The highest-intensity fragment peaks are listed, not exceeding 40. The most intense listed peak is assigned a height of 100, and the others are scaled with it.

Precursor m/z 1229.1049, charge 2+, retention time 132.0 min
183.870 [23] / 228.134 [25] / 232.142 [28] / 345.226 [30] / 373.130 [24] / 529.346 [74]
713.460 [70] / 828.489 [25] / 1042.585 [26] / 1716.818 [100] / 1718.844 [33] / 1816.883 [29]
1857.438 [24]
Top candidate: GVAGEDLVSDDELDVDDAIALLGR
Match probability: 0.90
Formula: C103H169N27O42
Backbone bonds with an ion: 8 of 23
Measured neutral mass: 2456.195 Da
Order not shown by the fragments: G1-A3, G4-V8, S9-D14, V15-D16, A18-I19, A20-L21, G23-R24
Fragment assignments:
- b_3, 228.13
- y_2, 232.14
- y_3, 345.23
- y_5, 529.35
- y_7, 713.46
- y_8, 828.49
- y_10, 1042.59
- y_16, 1716.82

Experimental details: The analysed material came from Microbacterium sp. LEw-1055. The protein sample was treated with trypsin for digestion. MS instrument: Q Exactive HF.